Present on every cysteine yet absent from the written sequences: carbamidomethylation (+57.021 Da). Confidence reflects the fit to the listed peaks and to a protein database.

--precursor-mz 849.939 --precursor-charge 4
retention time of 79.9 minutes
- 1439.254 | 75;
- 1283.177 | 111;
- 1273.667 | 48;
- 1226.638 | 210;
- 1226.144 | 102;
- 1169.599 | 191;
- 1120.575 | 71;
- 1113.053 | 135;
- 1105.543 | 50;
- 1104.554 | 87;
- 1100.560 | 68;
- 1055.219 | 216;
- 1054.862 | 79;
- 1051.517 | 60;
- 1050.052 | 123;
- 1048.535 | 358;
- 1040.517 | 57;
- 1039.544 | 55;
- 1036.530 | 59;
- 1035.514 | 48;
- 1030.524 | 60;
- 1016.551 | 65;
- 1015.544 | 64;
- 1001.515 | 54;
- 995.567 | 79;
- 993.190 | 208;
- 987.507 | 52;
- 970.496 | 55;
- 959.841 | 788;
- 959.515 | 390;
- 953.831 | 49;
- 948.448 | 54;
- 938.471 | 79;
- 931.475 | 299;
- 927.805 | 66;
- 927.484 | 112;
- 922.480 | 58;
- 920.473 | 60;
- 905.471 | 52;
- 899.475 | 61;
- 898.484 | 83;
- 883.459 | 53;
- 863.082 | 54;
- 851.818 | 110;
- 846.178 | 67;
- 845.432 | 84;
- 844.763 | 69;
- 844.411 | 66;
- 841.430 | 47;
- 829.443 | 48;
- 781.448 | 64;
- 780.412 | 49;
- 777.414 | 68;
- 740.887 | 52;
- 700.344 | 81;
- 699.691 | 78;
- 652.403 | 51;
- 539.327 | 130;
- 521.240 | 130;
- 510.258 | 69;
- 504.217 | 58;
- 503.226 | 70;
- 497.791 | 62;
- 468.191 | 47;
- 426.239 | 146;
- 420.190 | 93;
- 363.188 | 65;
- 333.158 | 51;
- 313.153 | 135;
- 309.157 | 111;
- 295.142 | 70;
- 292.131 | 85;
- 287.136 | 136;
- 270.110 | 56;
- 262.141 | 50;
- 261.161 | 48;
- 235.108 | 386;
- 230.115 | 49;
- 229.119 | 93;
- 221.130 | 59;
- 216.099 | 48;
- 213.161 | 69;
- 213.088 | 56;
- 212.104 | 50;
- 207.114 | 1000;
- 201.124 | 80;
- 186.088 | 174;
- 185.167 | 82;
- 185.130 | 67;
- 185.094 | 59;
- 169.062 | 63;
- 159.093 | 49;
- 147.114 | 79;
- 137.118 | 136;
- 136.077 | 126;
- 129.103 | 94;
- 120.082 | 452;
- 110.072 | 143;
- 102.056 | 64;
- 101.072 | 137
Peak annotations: 101.072 [imm. Q], 102.056 [imm. E], 110.072 [imm. H], 120.082 [imm. F], 129.103 [y1-H2O], 147.114 [y1], 185.094 [int PS], 186.088 [int GQ], 207.114 [a2], 212.104 [int QT-H2O], 216.099 [int SQ], 230.115 [int QT], 235.108 [b2], 262.141 [y2], 287.136 [int GQT], 292.131 [b3], 295.142 [int PSQ-H2O], 313.153 [int PSQ], 333.158 [int FGQ], 363.188 [y3], 420.190 [b4], 426.239 [int PSQL], 503.226 [b5-H2O], 504.217 [b5-NH3], 510.258 [y4], 521.240 [b5], 652.403 [int PSQLLI], 845.432 [parent-H2O^4+], 920.473 [y8-H2O], 922.480 [y17-H2O^2+], 931.475 [y17^2+], 938.471 [y8], 959.515 [y26^3+], 993.190 [y27^3+], 1015.544 [b19^2+], 1048.535 [y19^2+], 1104.554 [y20-NH3^2+], 1113.053 [y20^2+], 1169.599 [y21^2+], 1226.144 [y22^2+], 1226.638 [y22^2+ M+1], 1273.667 [b24^2+]
Possible identities:
1. SFGQTPSQLLIEPHPPRGSAMQVSPLMFTDK: very high
Modified residues: none
Formula: C151H238N40O45S2
Matched intensity: 56%
Protein: Lipopolysaccharide-responsive and beige-like anchor protein (LRBA, P50851)
Taxon: Homo sapiens
Observed mass: 3395.727 Da

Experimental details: Biological source: Homo sapiens. Recorded for this sample: extract: whole proteome; method: triplex SILAC (light/medium/heavy), basic reversed-phase fractionation, Q Exactive; silac mix: light DMSO, medium lenalidomide 1 uM, heavy lenalidomide 10 uM; fraction: 23. Digested with trypsin. Acquired with HCD fragmentation.